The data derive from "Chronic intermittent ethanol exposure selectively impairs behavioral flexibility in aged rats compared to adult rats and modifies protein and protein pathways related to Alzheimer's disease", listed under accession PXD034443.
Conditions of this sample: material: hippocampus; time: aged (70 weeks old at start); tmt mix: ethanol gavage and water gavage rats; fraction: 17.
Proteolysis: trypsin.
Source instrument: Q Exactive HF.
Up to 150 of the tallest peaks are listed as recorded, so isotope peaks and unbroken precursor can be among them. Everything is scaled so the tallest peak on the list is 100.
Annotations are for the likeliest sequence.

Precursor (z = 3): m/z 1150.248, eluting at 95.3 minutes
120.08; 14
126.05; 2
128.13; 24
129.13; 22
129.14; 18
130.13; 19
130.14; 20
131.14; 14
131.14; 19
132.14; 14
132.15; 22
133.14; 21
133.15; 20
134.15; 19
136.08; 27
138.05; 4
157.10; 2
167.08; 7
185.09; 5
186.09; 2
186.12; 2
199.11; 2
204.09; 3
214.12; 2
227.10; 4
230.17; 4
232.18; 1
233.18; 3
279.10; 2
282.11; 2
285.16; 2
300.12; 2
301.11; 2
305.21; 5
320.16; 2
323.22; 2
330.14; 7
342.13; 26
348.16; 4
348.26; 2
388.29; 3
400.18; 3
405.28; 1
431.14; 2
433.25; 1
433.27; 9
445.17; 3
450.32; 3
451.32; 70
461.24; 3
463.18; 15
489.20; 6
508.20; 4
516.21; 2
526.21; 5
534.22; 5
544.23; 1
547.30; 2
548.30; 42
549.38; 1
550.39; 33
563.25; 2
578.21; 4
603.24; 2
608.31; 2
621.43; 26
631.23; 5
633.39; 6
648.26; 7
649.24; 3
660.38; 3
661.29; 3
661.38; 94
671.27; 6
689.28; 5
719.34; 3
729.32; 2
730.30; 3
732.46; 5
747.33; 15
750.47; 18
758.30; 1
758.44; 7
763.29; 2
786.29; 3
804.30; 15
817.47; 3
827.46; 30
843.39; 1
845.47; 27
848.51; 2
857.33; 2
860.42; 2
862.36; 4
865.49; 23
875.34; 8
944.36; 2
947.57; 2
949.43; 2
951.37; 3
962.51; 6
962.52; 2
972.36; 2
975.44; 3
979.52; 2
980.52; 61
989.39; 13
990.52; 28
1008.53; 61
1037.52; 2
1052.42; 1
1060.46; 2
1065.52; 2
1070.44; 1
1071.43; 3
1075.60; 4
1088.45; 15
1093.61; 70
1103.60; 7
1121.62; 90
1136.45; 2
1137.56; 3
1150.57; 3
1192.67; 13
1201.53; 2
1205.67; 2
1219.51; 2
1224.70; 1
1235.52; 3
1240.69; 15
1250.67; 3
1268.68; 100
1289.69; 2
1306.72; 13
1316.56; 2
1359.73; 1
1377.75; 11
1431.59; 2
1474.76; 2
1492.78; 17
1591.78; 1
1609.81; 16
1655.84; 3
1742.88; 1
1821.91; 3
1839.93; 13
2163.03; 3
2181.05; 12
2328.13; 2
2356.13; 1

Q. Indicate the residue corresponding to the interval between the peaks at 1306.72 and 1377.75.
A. The two peaks differ by 71.03; this matches alanine (A), residue mass 71.04.

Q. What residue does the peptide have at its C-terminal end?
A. K, that is, lysine.

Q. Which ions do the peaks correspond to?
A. 451.32 = y1 +K(+304.21), 550.39 = y2 +V, 621.43 = y3 +A, 750.47 = y4 +E, 865.49 = y5 +D, 980.52 = y6 +D, 1093.61 = y7 +I, 1192.67 = y8 +V, 1306.72 = y9 +N, 1377.75 = y10 +A, 1492.78 = y11 +D, 1655.84 = y12 +Y, 1742.88 = y13 +S, 1839.93 = y14 +P, 2181.05 = y17 +PED, 2328.13 = y18 +F, 433.27 = b1 +(+304.21)-Q, 548.30 = b2 +D, 661.38 = b3 +L, 758.44 = b4 +P, 845.47 = b5 +S, 1008.53 = b6 +Y, 1121.62 = b7 +L, 1268.68 = b8 +F, 1609.81 = b11 +PED, 2356.13 = b18, 732.46 = y4-18, 962.51 = y6-18, 1075.60 = y7-18, 1289.69 = y9-17, 1359.73 = y10-18, 1474.76 = y11-18, 1821.91 = y14-18, 2163.03 = y17-18, 827.46 = b5-18, 990.52 = b6-18, 1103.60 = b7-18, 1250.67 = b8-18, 1591.78 = b11-18, 405.28 = a1, 633.39 = a3, 817.47 = a5, 1240.69 = a8, 157.10 = int PS-28, 167.08 = int PS-18, 185.09 = int PS, 186.09 = int AN, 186.12 = int NV-28, 199.11 = int PE-28, 214.12 = int NV, 227.10 = int PE, 279.10 = int YD, 282.11 = int DPS-18, 285.16 = int ANV, 300.12 = int DPS, 301.11 = int DAN, 330.14 = int PSY-18, 342.13 = int PED, 348.16 = int PSY, 400.18 = int DANV, 431.14 = int DDEA, 461.24 = int LPSY, 463.18 = int DPSY, 489.20 = int FPED, 526.21 = int PEDPS, 534.22 = int PSYDA, 608.31 = int PSYLF, 648.26 = int PSYDAN, 689.28 = int PEDPSY, 120.08 = imm. F, 136.08 = imm. Y, 305.21 = tag ion, 128.13 = tag reporter, 129.13 = tag reporter, 129.14 = tag reporter, 130.13 = tag reporter, 130.14 = tag reporter, 131.14 = tag reporter, 131.14 = tag reporter, 132.14 = tag reporter, 132.15 = tag reporter, 133.14 = tag reporter, 133.15 = tag reporter, 134.15 = tag reporter

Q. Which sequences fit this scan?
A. (+304.21)-QDLPSYLFPEDPSYDANVIDDEAVK(+304.21) (near certain)

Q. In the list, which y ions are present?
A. y1, y2, y3, y4, y5, y6, y7, y8, y9, y10, y11, y12, y13, y14, y17 and y18.

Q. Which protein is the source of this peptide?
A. 5'-AMP-activated protein kinase catalytic subunit alpha-2 (Prkaa2, Q09137), residues 270 to 294.